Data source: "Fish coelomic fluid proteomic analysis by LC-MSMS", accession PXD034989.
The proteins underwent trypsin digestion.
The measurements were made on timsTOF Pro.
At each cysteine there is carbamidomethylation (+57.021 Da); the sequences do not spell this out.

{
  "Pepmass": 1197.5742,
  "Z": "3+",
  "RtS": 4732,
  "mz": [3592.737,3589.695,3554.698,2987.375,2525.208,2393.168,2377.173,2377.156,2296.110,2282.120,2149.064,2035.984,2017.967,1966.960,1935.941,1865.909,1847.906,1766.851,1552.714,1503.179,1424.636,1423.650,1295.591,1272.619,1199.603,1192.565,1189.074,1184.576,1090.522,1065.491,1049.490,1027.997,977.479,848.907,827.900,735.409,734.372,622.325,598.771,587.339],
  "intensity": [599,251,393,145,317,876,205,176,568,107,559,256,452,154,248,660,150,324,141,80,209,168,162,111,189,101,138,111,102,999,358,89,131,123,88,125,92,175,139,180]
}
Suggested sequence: VSHQAVLSVDETGTEAAAVSTIEVM[+15.9949]PMSM[+15.9949]PETIK (prob. 55%); else VSHQAVLSVDETGTEAAAVSTIEVMPM[+15.9949]SM[+15.9949]PETIK (prob. 30%); else other (prob. 15%)
These differ only in where the modification sits.
From protein: Serpin family A member 4 (LOC116046957, A0A8C9YKM6)
Ions assigned under the best match:
587.34: y(5)
598.77: y(10)^2+
622.33: b(6)
734.37: y(6)
735.41: b(7)
1049.49: y(9)
1189.07: b(24)-H2O^2+
1295.59: y(11)
1424.64: y(12)
1766.85: b(18)
1847.91: b(19)-H2O
1865.91: b(19)
1966.96: y(18)
2035.98: b(21)-H2O
2149.06: b(22)-H2O
2296.11: b(23)
2377.17: b(24)-H2O
2525.21: b(25)-NH3
2987.38: b(29)-NH3